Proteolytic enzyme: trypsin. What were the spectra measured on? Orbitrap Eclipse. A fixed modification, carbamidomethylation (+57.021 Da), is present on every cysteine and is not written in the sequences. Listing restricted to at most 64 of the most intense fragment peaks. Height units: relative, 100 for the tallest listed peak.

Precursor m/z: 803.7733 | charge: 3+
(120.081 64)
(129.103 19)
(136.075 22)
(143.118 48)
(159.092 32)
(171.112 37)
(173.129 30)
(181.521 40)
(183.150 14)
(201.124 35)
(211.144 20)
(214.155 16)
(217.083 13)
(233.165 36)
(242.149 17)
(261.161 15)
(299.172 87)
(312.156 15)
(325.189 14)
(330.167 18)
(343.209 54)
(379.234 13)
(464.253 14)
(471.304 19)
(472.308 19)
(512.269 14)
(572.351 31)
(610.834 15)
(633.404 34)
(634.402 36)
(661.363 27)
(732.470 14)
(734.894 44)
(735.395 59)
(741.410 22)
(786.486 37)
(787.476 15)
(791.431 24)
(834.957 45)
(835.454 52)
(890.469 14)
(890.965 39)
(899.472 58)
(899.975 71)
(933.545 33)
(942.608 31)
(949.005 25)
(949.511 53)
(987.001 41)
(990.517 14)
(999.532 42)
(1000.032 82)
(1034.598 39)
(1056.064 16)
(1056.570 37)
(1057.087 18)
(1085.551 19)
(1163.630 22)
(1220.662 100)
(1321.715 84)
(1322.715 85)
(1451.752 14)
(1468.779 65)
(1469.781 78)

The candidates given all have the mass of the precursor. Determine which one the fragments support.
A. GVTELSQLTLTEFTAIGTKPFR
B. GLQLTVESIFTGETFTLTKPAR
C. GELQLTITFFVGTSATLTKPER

B fits best.

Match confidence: high
Peak identities: 343.209 -> y3, 471.304 -> y4, 572.351 -> y5, 786.486 -> y7, 933.545 -> y8, 1034.598 -> y9, 1163.630 -> y10, 1220.662 -> y11, 610.834 -> y11 2+, 1321.715 -> y12, 661.363 -> y12 2+, 1468.779 -> y13, 734.894 -> y13 2+, 791.431 -> y14 2+, 834.957 -> y15 2+, 899.472 -> y16 2+, 949.005 -> y17 2+, 999.532 -> y18 2+, 1056.064 -> y19 2+, 171.112 -> b2, 299.172 -> b3, 741.410 -> b7, 1451.752 -> y13-NH3, 890.469 -> y16-H2O 2+, 890.965 -> y16-NH3 2+, 990.517 -> y18-H2O 2+, 143.118 -> a2, 173.129 -> internal TV-CO, 201.124 -> internal TV, 214.155 -> internal LQ-CO, 217.083 -> internal ES, 233.165 -> internal IF-CO, 242.149 -> internal LQ, 261.161 -> internal IF, 312.156 -> internal TVE-H2O, 330.167 -> internal TVE, 120.081 -> immonium F, 735.395 -> y13 2+ M+1, 835.454 -> y15 2+ M+1, 899.975 -> y16 2+ M+1, 949.511 -> y17 2+ M+1, 1000.032 -> y18 2+ M+1, 1056.570 -> y19 2+ M+1, 1322.715 -> y12 M+1, 1469.781 -> y13 M+1